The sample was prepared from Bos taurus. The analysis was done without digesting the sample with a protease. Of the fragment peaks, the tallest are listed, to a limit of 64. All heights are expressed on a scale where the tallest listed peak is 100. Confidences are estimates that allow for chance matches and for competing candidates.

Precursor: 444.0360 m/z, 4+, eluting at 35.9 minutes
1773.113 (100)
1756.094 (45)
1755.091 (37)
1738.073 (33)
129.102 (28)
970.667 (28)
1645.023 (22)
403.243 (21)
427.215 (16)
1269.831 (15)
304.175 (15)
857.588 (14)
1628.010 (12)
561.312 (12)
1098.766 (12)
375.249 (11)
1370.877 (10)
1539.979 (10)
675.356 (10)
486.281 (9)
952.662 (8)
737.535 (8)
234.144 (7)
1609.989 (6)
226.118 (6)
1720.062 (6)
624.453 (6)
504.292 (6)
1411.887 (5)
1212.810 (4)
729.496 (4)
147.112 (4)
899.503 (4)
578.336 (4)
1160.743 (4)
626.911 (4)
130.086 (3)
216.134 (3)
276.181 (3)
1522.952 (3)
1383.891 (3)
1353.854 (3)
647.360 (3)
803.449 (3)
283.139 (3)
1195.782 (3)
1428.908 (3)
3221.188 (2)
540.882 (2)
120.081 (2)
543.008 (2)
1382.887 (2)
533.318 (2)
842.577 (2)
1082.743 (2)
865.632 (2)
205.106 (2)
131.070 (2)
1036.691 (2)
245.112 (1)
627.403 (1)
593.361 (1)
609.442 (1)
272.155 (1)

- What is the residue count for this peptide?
  Length: 15 residues.

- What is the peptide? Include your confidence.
  RFVTGNKILRILKSK [secure]

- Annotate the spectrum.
  120.081	immonium F
129.102	y1-H2O
130.086	y1-NH3
147.112	y1
216.134	y2-H2O
234.144	y2
272.155	b5-H2O++
276.181	a2
304.175	b2
375.249	a3
403.243	b3
486.281	b4-H2O
504.292	b4
533.318	a5
540.882	y9-H2O++
543.008	b14+++
561.312	b5
593.361	b10++
626.911	y11-NH3++
647.360	a6
675.356	b6
803.449	b7
857.588	y7
899.503	b8-NH3
952.662	y8-H2O
970.667	y8
1098.766	y9
1195.782	y10-NH3
1212.810	y10
1269.831	y11
1353.854	y12-NH3
1370.877	y12
1383.891	a12
1411.887	b12
1522.952	b13-NH3
1539.979	b13
1609.989	b14-NH3
1773.113	precursor